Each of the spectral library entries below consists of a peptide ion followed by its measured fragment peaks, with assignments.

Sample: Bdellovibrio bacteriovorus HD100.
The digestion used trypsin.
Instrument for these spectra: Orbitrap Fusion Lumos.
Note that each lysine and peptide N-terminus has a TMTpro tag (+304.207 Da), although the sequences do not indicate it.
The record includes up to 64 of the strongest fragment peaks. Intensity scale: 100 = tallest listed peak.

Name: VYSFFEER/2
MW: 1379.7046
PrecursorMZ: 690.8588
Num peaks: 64
110.07 51
175.12 44 y1
209.10 7
226.82 18
230.17 8
251.15 12
253.09 6
259.14 8
269.12 5
295.62 6
304.16 38 y2
305.21 11 tag ion
306.12 9
324.13 21
330.18 5
347.20 19
352.16 5
376.29 20 a1
382.14 6
403.28 9
404.28 59 b1
437.21 10
453.17 10
461.19 8
494.27 42
535.32 18
565.31 31
567.35 9 b2
574.27 6
590.23 9
649.35 7
650.35 41
652.34 42
654.38 14 b3
703.32 10
744.39 6
751.40 10
758.89 6
773.45 5 a4
787.32 10
801.45 22 b4
802.33 8
814.36 8
816.40 5
820.42 22
886.38 6
901.37 7
903.44 6
917.43 7
948.51 10 b5
973.98 7
977.43 20 y7
1014.45 5
1076.50 8
1077.55 12 b6
1143.49 5
1151.55 8
1202.55 14
1206.57 11
1219.57 61
1220.57 100
1223.58 86
1225.59 57
1249.57 8
ID confidence: high, 99%

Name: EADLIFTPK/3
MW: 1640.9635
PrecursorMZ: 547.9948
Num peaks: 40
120.08 29 immonium F
221.13 5 internal FT-CO
226.82 5
226.83 2
230.17 3
233.16 1
233.18 1
249.12 5 internal FT
274.19 2
274.69 35 y2(2+)
305.21 5 tag ion
325.21 2 y3(2+)
330.21 2
367.21 1
388.29 4
389.74 2 y4-H2O(2+)
406.26 1 a1
434.26 7 b1
450.32 2
451.32 34 y1
461.30 1
477.30 1 a2
505.29 5 b2
605.39 1
619.32 4
620.32 89 b3
631.41 2 y3-H2O
649.42 9 y3
659.40 2
705.41 8 a4
732.40 6
733.40 100 b4
778.48 4 y4-H2O
796.49 5 y4
818.49 6 a5
819.41 1
845.49 2
846.49 41 b5
965.56 1 a6
993.56 4 b6
ID confidence: high, 99%

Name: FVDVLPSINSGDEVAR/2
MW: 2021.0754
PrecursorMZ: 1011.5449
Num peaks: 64
226.82 22
230.17 11
233.18 5
305.21 13 tag ion
345.22 8 y3
348.26 6
376.25 19
413.21 8
424.29 15 a1
430.24 17
433.27 13
452.28 45 b1
474.27 40 y4
518.36 7
523.35 5 a2
546.36 9
551.35 18 b2
603.38 8
643.35 11
665.37 4
666.38 78 b3
671.30 5
733.34 6 y7
734.42 7
737.45 5 a4
765.44 56 b4
830.36 6 y8-NH3
847.39 8 y8
850.53 6 a5
878.53 56 b5
885.47 5
960.47 4 y9
980.48 13
1002.53 12 precursor-H2O(2+)
1037.51 6
1041.56 40
1047.50 5 y10
1126.54 4 y11-H2O
1127.52 7 y11-NH3
1136.58 5
1137.58 5
1144.55 100 y11
1156.59 4
1157.59 4
1257.64 32 y12
1287.63 4
1288.63 5
1356.71 57 y13
1471.74 25 y14
1475.69 7
1476.69 13
1570.80 26 y15
1645.80 5
1646.80 12
1717.85 11
1789.88 5
1792.90 10
1843.91 9
1849.91 9
1859.92 9
1860.93 53
1862.92 32
1864.95 64
1866.94 85
ID confidence: high, 99%

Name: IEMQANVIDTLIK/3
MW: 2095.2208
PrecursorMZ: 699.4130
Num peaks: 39
149.04 16
167.06 18
221.08 18
225.04 33
226.04 17
226.82 100
226.83 8
239.09 49
295.10 25
299.06 35
312.15 7
337.40 7
339.69 9
369.12 13
395.99 6
403.72 17
439.24 21
451.32 46 y1
545.80 42
547.34 29 b2
548.38 8
564.40 54 y2
647.15 7
678.38 24 b3
745.36 8
745.45 7
806.44 20 b4
842.28 6
877.48 14 b5
968.49 10
970.00 8
970.50 11
991.52 27 b6
1006.65 8 y6
1061.66 7
1090.58 13 b7
1156.12 9
1728.63 7
1833.22 8
ID confidence: high, 99%